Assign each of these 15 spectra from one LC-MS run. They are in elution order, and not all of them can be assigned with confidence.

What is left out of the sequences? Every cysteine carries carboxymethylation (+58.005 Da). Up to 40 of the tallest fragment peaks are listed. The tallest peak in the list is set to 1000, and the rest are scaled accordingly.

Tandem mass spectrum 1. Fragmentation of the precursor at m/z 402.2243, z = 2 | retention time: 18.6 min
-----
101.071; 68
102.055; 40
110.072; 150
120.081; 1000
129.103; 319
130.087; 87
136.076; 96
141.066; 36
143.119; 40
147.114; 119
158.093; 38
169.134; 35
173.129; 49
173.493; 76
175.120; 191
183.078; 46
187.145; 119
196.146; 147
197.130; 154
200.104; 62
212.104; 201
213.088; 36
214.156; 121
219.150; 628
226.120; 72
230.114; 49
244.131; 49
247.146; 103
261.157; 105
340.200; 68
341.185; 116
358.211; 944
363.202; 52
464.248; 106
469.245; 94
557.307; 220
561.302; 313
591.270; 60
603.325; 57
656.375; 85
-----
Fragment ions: {"imm(Q)": 101.071, "imm(F)": 120.081, "y1-H2O+": 129.103, "y1-NH3+": 130.087, "y1+": 147.114, "int. AQ": 200.104, "int. PN": 212.104, "a2+": 219.150, "int. QP": 226.120, "y2-NH3+": 244.131, "b2+": 247.146, "y2+": 261.157, "y3-H2O+": 340.200, "y3-NH3+": 341.185, "y3+": 358.211, "y4-NH3+": 469.245, "y5+": 557.307, "y6+": 656.375}
Candidate peptides: {"FVAQPNK": "99%"}
Chemical formula: C37H58N10O10 | Protein match: Protein mono-ADP-ribosyltransferase PARP3 (Parp3, Q3ULW8) | Stretches of unproven order: A3-Q4

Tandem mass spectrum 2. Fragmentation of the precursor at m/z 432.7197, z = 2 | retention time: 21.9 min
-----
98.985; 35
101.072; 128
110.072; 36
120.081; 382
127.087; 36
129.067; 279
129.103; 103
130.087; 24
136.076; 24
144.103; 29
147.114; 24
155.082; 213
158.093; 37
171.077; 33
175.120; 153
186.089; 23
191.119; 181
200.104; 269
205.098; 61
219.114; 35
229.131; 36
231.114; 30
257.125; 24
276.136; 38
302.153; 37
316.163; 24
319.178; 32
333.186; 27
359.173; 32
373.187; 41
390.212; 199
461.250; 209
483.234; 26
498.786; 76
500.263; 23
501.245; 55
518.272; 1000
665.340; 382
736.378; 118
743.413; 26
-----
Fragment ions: {"a2+": 101.072, "imm(F)": 120.081, "b2+": 129.067, "y1-NH3+": 158.093, "y1+": 175.120, "int. GAG": 186.089, "int. AF-CO": 191.119, "b3+": 200.104, "int. FG": 205.098, "int. AF": 219.114, "y2-NH3+": 229.131, "int. AFG": 276.136, "y3-NH3+": 316.163, "y3+": 333.186, "y4-NH3+": 373.187, "y4+": 390.212, "y5+": 461.250, "y6-H2O+": 500.263, "y6-NH3+": 501.245, "y6+": 518.272, "y7+": 665.340, "y8+": 736.378}
Candidate peptides: {"GAAFGAGSAR": "99%"}
Chemical formula: C36H57N13O12 | Protein match: WAS/WASL-interacting protein family member 1 (Wipf1, Q8K1I7) | Stretches of unproven order: G1-A2, S8-A9

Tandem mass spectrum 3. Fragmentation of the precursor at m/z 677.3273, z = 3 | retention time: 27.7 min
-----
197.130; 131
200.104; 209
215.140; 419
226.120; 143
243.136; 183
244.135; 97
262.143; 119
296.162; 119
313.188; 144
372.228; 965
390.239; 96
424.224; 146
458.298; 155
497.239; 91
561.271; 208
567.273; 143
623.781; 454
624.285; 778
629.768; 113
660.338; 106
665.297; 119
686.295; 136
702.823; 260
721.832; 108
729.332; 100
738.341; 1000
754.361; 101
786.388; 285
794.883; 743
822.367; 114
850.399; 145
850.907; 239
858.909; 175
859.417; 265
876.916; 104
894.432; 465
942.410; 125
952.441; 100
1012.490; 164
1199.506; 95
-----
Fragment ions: {"int. AQ": 200.104, "a2+": 215.140, "b2+": 243.136, "y2+": 262.143, "b3-H2O+": 296.162, "int. LAQ": 313.188, "y3-H2O+": 372.228, "y3+": 390.239, "b4-H2O+": 424.224, "y12++": 702.823, "y13-H2O++": 729.332, "y13++": 738.341, "b14-H2O++": 754.361, "y14++": 794.883, "y15-NH3++": 850.399, "y15-NH3++ iso1": 850.907, "y15++": 858.909, "y15++ iso1": 859.417, "y16++": 894.432}
Candidate peptides: {"ELAQIAGRPTEDEDDKDK": "90%"}
Chemical formula: C83H136N24O35 | Protein match: Protein phosphatase 1G (Ppm1g, Q61074) | Stretches of unproven order: E1-L2, G7-D15, D17-K18

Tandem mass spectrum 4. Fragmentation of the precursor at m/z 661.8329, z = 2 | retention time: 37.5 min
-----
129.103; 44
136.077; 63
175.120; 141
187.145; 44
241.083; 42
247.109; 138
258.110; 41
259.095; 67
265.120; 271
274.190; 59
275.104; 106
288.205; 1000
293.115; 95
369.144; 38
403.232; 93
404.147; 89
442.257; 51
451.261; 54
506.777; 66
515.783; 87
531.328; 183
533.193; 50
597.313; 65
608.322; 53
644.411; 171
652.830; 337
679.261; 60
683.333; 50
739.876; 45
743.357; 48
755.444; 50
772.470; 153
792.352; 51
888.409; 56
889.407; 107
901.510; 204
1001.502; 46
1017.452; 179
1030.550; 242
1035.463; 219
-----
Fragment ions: {"imm(Y)": 136.077, "y1+": 175.120, "int. EE-H2O": 241.083, "int. EQ": 258.110, "int. EE": 259.095, "a2+": 265.120, "b2-H2O+": 275.104, "y2+": 288.205, "b2+": 293.115, "y3+": 403.232, "b3-H2O+": 404.147, "y7-H2O++": 442.257, "y7++": 451.261, "y8-H2O++": 506.777, "y8++": 515.783, "y4+": 531.328, "b4-H2O+": 533.193, "y9++": 597.313, "y5+": 644.411, "prec-H2O++": 652.830, "b5+": 679.261, "y6-NH3+": 755.444, "y6+": 772.470, "b6+": 792.352, "y7+": 901.510, "b8-H2O+": 1017.452, "y8+": 1030.550, "b8+": 1035.463}
Candidate peptides: {"EYEEQIKDLR": "99%"}
Chemical formula: C57H91N15O21 | Protein match: GTPase IMAP family member 4 (Gimap4, Q99JY3) | Stretches of unproven order: none

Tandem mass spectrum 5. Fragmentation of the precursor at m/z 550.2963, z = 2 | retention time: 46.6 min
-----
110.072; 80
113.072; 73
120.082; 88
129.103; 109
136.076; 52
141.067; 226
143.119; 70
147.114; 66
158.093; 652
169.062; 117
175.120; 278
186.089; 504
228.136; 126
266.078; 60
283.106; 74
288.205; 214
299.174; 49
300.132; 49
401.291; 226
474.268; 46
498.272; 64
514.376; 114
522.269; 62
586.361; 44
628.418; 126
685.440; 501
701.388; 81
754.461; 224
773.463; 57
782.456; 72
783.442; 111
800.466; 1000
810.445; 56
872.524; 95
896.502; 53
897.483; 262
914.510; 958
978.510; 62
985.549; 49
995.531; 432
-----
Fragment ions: {"y1-H2O+": 129.103, "y1+": 147.114, "a2+": 158.093, "b2-NH3+": 169.062, "b2+": 186.089, "y8-H2O+": 896.502, "y8-NH3+": 897.483, "y8+": 914.510, "y9+": 985.549}
Candidate peptides: {"NAEGSLPQRK": "90%"}
Chemical formula: C45H78N16O16 | Protein match: Guanylate cyclase soluble subunit alpha-1 (Gucy1a1, Q9ERL9) | Stretches of unproven order: E3-R9

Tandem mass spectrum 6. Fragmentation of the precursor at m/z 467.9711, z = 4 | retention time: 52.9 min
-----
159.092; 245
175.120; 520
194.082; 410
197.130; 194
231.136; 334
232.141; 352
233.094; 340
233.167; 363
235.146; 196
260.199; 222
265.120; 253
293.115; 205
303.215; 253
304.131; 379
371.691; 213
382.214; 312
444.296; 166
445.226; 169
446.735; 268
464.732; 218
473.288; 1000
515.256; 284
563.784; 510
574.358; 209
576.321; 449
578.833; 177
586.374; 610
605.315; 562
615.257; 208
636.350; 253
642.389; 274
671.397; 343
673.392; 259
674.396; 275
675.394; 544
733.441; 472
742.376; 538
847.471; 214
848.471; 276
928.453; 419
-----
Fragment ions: {"y4+++": 159.092, "y1+": 175.120, "y2+": 303.215, "y5+": 576.321, "b5+": 615.257, "y8+": 847.471}
Candidate peptides: {"ERCPACFVGTITGDKR": "90%"}
Chemical formula: C77H125N23O27S2 | Protein match: Phosphoribosylformylglycinamidine synthase (Pfas, Q5SUR0) | Stretches of unproven order: E1-A5, C6-V8, G9-I11, G13-D14

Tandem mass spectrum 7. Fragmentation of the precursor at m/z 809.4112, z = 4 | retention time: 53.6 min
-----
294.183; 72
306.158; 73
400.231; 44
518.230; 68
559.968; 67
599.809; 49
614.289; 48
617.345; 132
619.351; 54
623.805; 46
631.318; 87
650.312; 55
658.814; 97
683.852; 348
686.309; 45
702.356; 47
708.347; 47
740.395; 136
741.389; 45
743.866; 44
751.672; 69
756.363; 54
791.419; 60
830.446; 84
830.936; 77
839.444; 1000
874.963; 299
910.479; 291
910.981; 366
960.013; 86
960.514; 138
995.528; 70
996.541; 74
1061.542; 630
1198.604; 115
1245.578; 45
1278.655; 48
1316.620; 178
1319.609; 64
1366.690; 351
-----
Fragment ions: {"int. PAH": 306.158, "y3+": 400.231, "int. KEVC": 518.230, "y15+++": 559.968, "y10++": 599.809, "b5-NH3+": 614.289, "int. PTLPAH": 617.345, "b5+": 631.318, "b13++": 658.814, "y12++": 683.852, "b14++": 708.347, "y13++": 740.395, "b15++": 743.866, "y15-H2O++": 830.446, "y15-NH3++": 830.936, "y15++": 839.444, "y16++": 874.963, "y17++": 910.479, "y17++ iso1": 910.981, "y18++": 960.013, "y18++ iso1": 960.514, "y19++": 995.528, "y9+": 1061.542, "y10+": 1198.604, "b12+": 1245.578, "b13+": 1316.620, "y12+": 1366.690}
Candidate peptides: {"LKEVCPNSSASAAVAAPTLPAHPSTFTQPQR": "90%"}
Chemical formula: C140H224N40O46S | Protein match: Tyrosine-protein kinase ZAP-70 (Zap70, P43404) | Stretches of unproven order: L1-C5, P6-A12, P17-T18, P20-A21, P23-Q28, P29-R31

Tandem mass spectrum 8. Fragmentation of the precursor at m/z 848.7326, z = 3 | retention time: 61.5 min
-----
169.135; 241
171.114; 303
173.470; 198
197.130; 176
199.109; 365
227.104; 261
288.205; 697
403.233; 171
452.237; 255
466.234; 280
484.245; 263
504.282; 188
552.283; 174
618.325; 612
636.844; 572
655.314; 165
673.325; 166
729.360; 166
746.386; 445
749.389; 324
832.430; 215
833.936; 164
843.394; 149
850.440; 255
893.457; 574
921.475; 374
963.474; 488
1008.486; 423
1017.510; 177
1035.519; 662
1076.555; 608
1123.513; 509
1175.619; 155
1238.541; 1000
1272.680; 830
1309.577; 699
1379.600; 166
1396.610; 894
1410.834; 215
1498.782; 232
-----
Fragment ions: {"a2+": 171.114, "b2+": 199.109, "y2+": 288.205, "y3+": 403.233, "b5-H2O+": 466.234, "b5+": 484.245, "y4+": 504.282, "int. PPATAN": 552.283, "y5+": 618.325, "y6-NH3+": 729.360, "y6+": 746.386, "b8+": 749.389, "b9-H2O+": 832.430, "b9+": 850.440, "y7+": 893.457, "b10+": 921.475, "y8+": 1008.486, "b11-H2O+": 1017.510, "b11+": 1035.519, "y9+": 1123.513, "y10+": 1238.541, "y11+": 1309.577, "y12+": 1396.610}
Candidate peptides: {"TPPSTPPATANLSADDDFQNTDLR": "99%"}
Chemical formula: C107H166N30O42 | Protein match: Deoxynucleoside triphosphate triphosphohydrolase SAMHD1 (Samhd1, Q60710) | Stretches of unproven order: T1-P2, P3-T5, P6-A8, L23-R24

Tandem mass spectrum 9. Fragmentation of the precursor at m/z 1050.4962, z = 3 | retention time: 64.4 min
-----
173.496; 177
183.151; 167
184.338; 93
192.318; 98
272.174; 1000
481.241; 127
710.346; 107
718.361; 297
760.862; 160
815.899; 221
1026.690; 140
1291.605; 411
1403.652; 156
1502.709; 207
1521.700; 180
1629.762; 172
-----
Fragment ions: {"y2+": 272.174, "b14++": 710.346, "y6+": 718.361, "b15++": 760.862, "b13+": 1291.605, "b15-H2O+": 1502.709}
Candidate peptides: {"GSLSTTSHFSSQAQTPIQGSSDLNPFSDPR": "60%"}

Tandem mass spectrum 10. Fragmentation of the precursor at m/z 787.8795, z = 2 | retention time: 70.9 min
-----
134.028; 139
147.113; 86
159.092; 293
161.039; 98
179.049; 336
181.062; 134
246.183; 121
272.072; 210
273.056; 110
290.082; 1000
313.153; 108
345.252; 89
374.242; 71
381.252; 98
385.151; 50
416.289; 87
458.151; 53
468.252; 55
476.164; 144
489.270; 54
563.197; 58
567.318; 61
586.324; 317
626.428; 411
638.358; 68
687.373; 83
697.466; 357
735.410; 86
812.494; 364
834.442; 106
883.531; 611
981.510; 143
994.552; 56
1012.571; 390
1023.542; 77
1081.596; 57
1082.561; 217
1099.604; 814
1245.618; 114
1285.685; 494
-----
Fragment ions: {"a1+": 134.028, "y1+": 147.113, "imm(W)": 159.092, "y2+": 246.183, "b2-H2O+": 272.072, "b2-NH3+": 273.056, "b2+": 290.082, "y3+": 345.252, "int. PLAV": 381.252, "y4+": 416.289, "b3-H2O+": 458.151, "b3+": 476.164, "b4+": 563.197, "y6+": 626.428, "y7+": 697.466, "y8+": 812.494, "y9+": 883.531, "y10+": 1012.571, "y11-H2O+": 1081.596, "y11+": 1099.604, "y12+": 1285.685}
Candidate peptides: {"CQWSEADAPLAVVK": "99%"}
Chemical formula: C69H107N17O23S | Stretches of unproven order: C1-Q2, P9-L10

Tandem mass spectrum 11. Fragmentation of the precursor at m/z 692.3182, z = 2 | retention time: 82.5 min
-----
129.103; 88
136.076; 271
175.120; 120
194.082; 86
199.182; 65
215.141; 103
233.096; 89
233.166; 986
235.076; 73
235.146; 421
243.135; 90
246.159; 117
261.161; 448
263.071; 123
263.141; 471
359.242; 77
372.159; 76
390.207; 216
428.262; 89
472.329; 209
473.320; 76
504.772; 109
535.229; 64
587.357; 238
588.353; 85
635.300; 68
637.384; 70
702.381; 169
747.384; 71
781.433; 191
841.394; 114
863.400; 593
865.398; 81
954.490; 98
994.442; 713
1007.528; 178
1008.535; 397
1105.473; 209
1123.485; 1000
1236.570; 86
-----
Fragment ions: {"y1+": 175.120, "int. LE-CO": 215.141, "a2+": 233.166, "int. LE": 243.135, "y2+": 246.159, "b2+": 261.161, "y3+": 359.242, "b3+": 390.207, "y4+": 472.329, "y5+": 587.357, "y6+": 702.381, "y7+": 863.400, "y8+": 994.442, "y9-H2O+": 1105.473, "y9+": 1123.485, "y10+": 1236.570}
Candidate peptides: {"FLEMCDDLLAR": "99%"}
Chemical formula: C59H94N14O20S2 | Protein match: Heat shock 70 kDa protein 4 (Hspa4, Q61316) | Stretches of unproven order: none

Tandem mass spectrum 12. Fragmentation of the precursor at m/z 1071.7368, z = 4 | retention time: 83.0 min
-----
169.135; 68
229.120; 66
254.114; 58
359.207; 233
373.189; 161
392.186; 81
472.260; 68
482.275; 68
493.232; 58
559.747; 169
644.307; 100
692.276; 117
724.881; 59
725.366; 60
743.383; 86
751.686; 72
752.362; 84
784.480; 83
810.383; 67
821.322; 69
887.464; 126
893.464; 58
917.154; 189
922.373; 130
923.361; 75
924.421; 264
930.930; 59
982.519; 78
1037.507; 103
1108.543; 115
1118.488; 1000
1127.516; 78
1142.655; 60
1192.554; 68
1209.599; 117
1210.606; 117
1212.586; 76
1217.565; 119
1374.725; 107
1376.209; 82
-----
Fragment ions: {"b2+": 229.120, "y3+": 359.207, "int. PFQ": 373.189, "b3+": 392.186, "int. PFQV": 472.260, "b4+": 493.232, "y10++": 559.747, "int. PSSPFQ": 644.307, "y6+": 692.276, "y7+": 821.322, "y8+": 922.373, "y17++": 930.930, "y10+": 1118.488, "y11+": 1217.565}
Candidate peptides: {"VEYTPYEEGVHSVDVTYDGSPVPSSPFQVPVTEGCDPSR": "90%"}
Chemical formula: C188H275N45O68S | Protein match: Filamin-A (Flna, Q8BTM8) | Stretches of unproven order: V1-E2, P5-V22, P23-Q28, P30-V31, G34-D36, P37-R39

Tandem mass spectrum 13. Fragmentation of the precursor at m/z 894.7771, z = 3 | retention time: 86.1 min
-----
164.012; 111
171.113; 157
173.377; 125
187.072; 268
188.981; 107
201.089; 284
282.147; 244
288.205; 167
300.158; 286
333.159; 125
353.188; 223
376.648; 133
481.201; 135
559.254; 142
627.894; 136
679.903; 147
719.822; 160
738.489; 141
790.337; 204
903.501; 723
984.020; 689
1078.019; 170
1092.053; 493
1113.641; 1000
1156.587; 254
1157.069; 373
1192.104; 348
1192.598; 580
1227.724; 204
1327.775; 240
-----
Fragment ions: {"int. GL": 171.113, "b2+": 187.072, "int. AE": 201.089, "b3-H2O+": 282.147, "b3+": 300.158, "int. GFQ": 333.159, "b4-H2O+": 353.188, "int. PEGFQ": 559.254, "y8+": 903.501, "y17++": 984.020, "y19++": 1092.053, "y10+": 1113.641, "y20++": 1156.587, "y21++": 1192.104, "y21++ iso1": 1192.598, "y12+": 1327.775}
Candidate peptides: {"EGLAESEPMICHTLPLPEGFQVVK": "90%"}
Chemical formula: C119H188N28O38S2 | Protein match: Transcriptional repressor CTCF (Ctcf, Q61164) | Stretches of unproven order: E1-G2, S6-E7, P8-H12, T13-L14, P15-L16, P17-K24

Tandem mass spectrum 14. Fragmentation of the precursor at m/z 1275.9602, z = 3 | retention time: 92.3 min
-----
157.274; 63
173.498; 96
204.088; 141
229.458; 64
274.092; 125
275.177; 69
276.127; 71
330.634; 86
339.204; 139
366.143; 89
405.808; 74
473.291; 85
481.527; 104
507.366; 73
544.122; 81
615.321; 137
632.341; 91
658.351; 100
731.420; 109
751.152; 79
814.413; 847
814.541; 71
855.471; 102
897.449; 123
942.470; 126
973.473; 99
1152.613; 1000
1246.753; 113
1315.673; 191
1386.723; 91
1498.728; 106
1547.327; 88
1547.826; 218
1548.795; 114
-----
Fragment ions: {"int. PLQ": 339.204, "y4+": 473.291, "b5-NH3+": 615.321, "b5+": 632.341, "y11++": 658.351, "b6+": 731.420, "y7+": 814.413, "y8+": 942.470, "y10+": 1152.613, "y11+": 1315.673, "y12+": 1386.723}
Candidate peptides: {"QVYQIVKPLNPNFCFLQCTSAYPLQPEDANLR": "90%"}
Chemical formula: C172H261N43O52S2 | Protein match: N-acetylneuraminate-9-phosphate synthase (Nans, Q99J77) | Stretches of unproven order: Q1-I5, K7-S20, P23-L24, P26-D28, A29-R32

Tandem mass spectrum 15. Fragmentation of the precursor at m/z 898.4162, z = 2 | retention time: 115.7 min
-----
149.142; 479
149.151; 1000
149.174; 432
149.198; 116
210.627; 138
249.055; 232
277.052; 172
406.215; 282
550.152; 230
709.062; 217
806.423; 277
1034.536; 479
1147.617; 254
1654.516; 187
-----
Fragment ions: {"a2+": 249.055, "b2+": 277.052, "y3+": 406.215, "b5+": 550.152, "y6+": 806.423, "y8+": 1034.536, "y9+": 1147.617}
Candidate peptides: {"DCGTDVLDLWTLMQK": "90%"}
Chemical formula: C77H122N18O27S2 | Protein match: Isoamyl acetate-hydrolyzing esterase 1 homolog (Iah1, Q9DB29) | Stretches of unproven order: D1-C2, G3-D5, D8-L9, W10-L12, M13-K15

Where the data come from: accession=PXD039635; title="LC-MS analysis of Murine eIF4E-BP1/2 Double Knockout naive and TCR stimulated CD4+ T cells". Material from Mus musculus was analysed. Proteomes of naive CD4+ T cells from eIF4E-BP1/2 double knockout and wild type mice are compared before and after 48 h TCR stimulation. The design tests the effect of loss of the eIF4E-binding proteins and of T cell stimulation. Sample conditions: material: CD4+ T cells. Proteolytic enzyme: trypsin. The mass spectrometer was Orbitrap Fusion.